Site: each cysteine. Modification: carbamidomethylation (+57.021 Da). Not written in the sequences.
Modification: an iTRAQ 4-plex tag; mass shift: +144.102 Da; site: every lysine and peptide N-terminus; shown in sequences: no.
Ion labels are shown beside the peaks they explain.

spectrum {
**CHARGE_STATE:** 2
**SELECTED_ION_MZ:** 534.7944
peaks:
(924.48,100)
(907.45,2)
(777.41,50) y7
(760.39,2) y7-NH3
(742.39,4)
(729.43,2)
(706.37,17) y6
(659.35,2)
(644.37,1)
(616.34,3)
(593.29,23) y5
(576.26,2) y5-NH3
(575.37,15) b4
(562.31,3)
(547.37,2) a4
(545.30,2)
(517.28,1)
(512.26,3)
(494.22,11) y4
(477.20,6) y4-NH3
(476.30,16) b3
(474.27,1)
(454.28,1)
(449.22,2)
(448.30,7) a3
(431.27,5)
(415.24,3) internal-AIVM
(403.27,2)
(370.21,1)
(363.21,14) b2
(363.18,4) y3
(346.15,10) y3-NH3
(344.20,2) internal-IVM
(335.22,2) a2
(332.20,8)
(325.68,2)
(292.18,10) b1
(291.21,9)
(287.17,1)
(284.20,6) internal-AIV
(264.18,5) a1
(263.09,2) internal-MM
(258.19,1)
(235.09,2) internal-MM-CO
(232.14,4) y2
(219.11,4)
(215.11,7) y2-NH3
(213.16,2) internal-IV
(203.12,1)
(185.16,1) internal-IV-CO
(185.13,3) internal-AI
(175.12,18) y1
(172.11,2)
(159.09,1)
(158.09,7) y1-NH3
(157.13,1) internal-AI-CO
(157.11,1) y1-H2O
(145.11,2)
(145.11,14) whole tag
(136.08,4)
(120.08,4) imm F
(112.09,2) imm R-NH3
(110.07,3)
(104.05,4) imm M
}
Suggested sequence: FAIVMMGR
Chance of being right: 0.99
Mods: only the fixed ones
Formula: C45[13C]3H81N12[15N]O10S2
Error: +0.1 ppm
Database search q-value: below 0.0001
Residues the ladder does not order: none

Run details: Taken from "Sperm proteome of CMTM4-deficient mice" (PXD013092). The biological source of the sample is Mus musculus. Conditions of this sample: material: sperm; itraq mix: Cmtm4 knockout and wild type. Digestion protease: trypsin. The instrument was Q Exactive.